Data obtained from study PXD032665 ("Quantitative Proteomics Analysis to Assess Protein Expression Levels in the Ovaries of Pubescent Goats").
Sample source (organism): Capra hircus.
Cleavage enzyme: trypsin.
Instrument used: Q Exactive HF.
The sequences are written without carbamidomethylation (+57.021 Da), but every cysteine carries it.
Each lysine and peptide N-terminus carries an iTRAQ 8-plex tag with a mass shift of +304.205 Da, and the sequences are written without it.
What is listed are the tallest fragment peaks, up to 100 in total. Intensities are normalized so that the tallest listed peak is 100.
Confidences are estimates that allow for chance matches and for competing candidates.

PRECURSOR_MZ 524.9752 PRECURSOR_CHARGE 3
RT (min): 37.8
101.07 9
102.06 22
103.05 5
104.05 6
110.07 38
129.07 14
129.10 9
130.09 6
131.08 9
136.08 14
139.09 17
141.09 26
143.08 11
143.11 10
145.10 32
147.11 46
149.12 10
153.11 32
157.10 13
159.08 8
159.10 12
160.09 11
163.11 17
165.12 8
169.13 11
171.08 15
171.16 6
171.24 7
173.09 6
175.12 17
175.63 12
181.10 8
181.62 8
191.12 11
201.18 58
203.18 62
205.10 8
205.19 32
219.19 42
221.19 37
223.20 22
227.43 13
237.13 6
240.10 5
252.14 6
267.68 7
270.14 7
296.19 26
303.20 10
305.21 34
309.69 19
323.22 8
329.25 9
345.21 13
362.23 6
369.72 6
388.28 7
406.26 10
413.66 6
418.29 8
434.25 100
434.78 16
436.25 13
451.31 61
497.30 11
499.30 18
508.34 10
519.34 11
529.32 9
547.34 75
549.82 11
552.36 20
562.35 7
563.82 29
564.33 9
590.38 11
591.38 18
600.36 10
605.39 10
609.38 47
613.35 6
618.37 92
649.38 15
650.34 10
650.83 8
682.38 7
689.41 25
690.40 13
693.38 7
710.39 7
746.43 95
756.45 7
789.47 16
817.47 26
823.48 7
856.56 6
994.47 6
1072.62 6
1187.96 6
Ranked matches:
* ELAAGAFGTK - near certain, 99%
Mods: only the fixed ones; Calculated mass: 1571.9133 Da; Precursor mass error: -6.0 ppm; Explained intensity: 38%; Bonds covered: 9 of 9; Order not shown by the fragments: none
Fragment ions: imm. E = 102.06; y2-H2O^2 = 267.68; y3-H2O^2 = 296.19; y4-H2O^2 = 369.72; a1 = 406.26; b1 = 434.25; y1 = 451.31; a2 = 519.34; b2-H2O = 529.32; b2 = 547.34; y2 = 552.36; a3 = 590.38; y3-H2O = 591.38; b3-H2O = 600.36; y3 = 609.38; b3 = 618.37; b4 = 689.41; b5 = 746.43; y4 = 756.45; a6 = 789.47; b6 = 817.47